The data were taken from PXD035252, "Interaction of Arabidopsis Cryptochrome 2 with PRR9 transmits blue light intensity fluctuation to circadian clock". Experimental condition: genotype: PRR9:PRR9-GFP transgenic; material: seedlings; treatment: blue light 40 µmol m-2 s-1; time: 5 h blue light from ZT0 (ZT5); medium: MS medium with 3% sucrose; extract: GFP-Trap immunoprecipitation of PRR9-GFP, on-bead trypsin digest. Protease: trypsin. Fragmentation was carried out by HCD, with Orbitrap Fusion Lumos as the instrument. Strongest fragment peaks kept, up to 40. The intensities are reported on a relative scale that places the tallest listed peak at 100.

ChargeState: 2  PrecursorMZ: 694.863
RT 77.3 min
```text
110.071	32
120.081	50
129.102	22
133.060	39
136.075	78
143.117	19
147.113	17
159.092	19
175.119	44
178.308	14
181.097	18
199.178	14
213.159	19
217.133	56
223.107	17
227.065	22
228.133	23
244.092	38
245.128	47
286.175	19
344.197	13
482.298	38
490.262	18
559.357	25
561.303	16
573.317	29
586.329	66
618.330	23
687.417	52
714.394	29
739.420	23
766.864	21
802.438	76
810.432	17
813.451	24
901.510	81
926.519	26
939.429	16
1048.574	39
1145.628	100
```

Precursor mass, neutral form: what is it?
First m/z − 1.00728, then × 2: 1387.711 Da.

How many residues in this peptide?
12 amino acid residues.

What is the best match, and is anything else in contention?
DQPFVDQGLLTR
Est. probability: 99%

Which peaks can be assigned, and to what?
imm F (120.081); y1 (175.119); PF-CO internal (217.133); b2-NH3 (227.065); b2 (244.092); PF internal (245.128); PFV internal (344.197); y5 (559.357); y10 2+ (573.317); y6 (687.417); y7 (802.438); y8 (901.510); y9 (1048.574); y10 (1145.628)